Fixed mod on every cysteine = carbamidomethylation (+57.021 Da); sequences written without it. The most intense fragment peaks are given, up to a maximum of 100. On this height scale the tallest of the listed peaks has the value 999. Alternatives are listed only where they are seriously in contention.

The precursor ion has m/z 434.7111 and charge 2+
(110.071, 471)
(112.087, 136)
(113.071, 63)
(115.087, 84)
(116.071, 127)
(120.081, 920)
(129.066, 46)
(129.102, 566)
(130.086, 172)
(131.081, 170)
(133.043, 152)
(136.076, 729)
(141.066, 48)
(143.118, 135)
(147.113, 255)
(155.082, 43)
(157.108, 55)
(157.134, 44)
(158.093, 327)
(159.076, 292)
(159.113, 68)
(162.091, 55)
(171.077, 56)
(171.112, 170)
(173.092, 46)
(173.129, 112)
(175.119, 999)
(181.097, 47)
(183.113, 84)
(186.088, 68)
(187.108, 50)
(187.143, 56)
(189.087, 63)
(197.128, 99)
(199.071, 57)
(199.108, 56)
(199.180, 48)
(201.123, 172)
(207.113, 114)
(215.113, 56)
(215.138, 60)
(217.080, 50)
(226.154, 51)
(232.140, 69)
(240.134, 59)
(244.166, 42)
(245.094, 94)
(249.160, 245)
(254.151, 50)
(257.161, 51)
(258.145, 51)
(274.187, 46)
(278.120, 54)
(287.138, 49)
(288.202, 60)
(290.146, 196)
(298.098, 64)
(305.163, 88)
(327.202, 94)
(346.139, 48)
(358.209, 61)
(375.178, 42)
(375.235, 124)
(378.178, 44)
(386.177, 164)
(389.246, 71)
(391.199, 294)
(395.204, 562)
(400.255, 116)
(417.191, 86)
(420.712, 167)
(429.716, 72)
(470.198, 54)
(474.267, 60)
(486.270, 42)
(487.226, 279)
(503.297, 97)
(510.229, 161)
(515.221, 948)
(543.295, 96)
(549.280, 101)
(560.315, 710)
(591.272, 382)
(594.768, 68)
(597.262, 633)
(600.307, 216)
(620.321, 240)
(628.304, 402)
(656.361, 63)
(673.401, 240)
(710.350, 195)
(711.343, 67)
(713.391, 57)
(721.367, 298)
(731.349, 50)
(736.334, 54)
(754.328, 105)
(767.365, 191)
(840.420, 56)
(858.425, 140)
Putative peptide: TGLSDYGR
Estimated probability: 99%
Other contenders: none in contention
Modifications: none; Molecular formula: C36H57N11O14; Theoretical neutral mass: 867.4086 Da; Precursor error: -1.1 ppm; Intensity explained: 30%; Backbone bonds with an ion: 7 of 7; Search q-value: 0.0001; Measured neutral mass: 867.408 Da
Peak labels:
ion	m/z
Imm-R-NH3	112.087
a2+	131.081
Imm-Y	136.076
b2-H2O+	141.066
y1-H2O+	157.108
y1-NH3+	158.093
b2+	159.076
y1+	175.119
y2-NH3+	215.113
y2+	232.140
int(GLS-H2O)	240.134
a3+	244.166
b3-H2O+	254.151
int(GLS)	258.145
y7-H2O++	375.178
y3-NH3+	378.178
y3+	395.204
y4+	510.229
y5+	597.262
y6+	710.350
y7+	767.365

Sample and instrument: In terms of species, the sample is from Homo sapiens. The sample: material: integrin adhesion complexes from keratinocytes; time: 72 h culture; extract: DTBP-crosslinked integrin adhesion complex isolation, in-gel trypsin digestion. The protein sample was treated with trypsin for digestion. These spectra were measured on Q Exactive HF.